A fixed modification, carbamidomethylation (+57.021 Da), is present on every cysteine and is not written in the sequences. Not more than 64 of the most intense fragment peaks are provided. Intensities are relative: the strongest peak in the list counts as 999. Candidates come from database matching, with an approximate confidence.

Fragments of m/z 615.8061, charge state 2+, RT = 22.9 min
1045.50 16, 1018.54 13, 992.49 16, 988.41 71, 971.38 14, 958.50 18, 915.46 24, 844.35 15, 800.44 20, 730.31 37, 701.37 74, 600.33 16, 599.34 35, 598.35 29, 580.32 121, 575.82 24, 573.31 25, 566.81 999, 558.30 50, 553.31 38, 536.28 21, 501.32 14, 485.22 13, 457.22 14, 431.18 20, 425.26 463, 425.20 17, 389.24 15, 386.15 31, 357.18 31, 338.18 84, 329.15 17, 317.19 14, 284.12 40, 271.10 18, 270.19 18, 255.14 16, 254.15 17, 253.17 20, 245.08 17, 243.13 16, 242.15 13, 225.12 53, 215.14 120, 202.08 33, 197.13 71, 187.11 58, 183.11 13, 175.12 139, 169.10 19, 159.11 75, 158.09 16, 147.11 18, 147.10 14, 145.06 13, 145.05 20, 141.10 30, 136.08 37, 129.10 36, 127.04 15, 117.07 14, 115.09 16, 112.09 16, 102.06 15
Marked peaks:
* 175.12 = y1 +R
* 573.31 = y7
* 701.37 = y9 +GA
* 800.44 = y10 +V
* 915.46 = y11 +D
* 187.11 = b2 +SV
* 431.18 = b4 +ED
* 158.09 = y1-NH3
* 329.15 = y4-NH3
* 169.10 = b2-H2O
* 159.11 = a2
* 102.06 = imm E
* 112.09 = imm R-NH3
Assignment: SVEDVGAGAVGGGR
Certainty: 90%
Chemical formula: C49H83N17O20 | Theoretical neutral mass: 1229.6000 Da | Mass error: -1.9 ppm | Backbone bonds with an ion: 6 of 13 | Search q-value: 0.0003 | Protein: Uncharacterized protein (CHLRE_16g678808v5, A0A2K3CU23) | Position in protein: 167-180 | Neutral mass: 1229.598 Da | Order not fixed by the main ion series: S1-V2, G6-A7, G8-G13

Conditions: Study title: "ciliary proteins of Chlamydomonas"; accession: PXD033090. This one is from Chlamydomonas reinhardtii. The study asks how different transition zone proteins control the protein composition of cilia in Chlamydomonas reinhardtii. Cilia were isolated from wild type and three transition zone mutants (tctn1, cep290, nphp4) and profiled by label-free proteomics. Conditions of this sample: strain: 21gr (CC-1690, mt+); genotype: wild type; material: cilia. The protein sample was treated with trypsin for digestion. The instrument was Q Exactive HF, and the fragmentation method was HCD.